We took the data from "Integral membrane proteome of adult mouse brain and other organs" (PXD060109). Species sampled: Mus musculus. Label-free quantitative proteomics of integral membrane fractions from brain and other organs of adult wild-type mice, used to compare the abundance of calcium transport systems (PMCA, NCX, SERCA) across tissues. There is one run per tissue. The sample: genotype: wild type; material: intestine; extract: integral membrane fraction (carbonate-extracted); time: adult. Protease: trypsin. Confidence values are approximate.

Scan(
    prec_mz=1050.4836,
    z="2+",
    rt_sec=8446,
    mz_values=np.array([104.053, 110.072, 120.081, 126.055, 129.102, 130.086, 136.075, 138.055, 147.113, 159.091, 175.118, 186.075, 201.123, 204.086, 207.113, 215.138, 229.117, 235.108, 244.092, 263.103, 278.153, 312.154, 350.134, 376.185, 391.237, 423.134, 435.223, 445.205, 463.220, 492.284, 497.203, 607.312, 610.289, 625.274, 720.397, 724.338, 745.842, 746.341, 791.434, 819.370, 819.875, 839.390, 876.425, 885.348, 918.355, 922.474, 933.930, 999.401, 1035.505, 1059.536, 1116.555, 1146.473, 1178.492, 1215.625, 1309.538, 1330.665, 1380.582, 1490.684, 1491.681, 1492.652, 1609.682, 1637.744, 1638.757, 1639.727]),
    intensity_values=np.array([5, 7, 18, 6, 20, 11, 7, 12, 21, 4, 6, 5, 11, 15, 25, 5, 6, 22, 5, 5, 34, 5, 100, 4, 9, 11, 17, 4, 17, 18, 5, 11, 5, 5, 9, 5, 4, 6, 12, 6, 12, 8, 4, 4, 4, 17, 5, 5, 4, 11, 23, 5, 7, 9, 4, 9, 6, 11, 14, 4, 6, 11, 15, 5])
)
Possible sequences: {"SFDIFC(+57.02)DVGHMALDTLMK": "confident, 99%"}
Error: +0.0 ppm | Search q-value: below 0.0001 | Protein match: Cytochrome P450 4B1 (Cyp4b1, Q64462) | Protein positions: 177-194 | Measured neutral mass: 2098.953 Da | Order not fixed by the main ion series: S1-F2
Fragment ions: M immonium 104.05, H immonium 110.07, F immonium 120.08, y1-H2O 129.10, y1-NH3 130.09, y1 147.11, internal-DI-CO 201.12, a2 207.11, internal-TL 215.14, internal-DI 229.12, b2 235.11, internal-FD 263.10, y2 278.15, b3 350.13, internal-FDI 376.19, y3 391.24, internal-FC(+57.02)D 423.13, a4 435.22, b4-H2O 445.21, b4 463.22, y4 492.28, y5 607.31, b5 610.29, y6 720.40, y13^2+ 745.84, y13^2+ isotope 746.34, y7 791.43, y14^2+ 819.37, y14^2+ isotope 819.88, b7 885.35, y8 922.47, y9 1059.54, y10 1116.56, b10 1178.49, y11 1215.63, b11 1309.54, y12 1330.67, b12 1380.58, y13 1490.68, y13 isotope 1491.68, y14 1637.74, y14 isotope 1638.76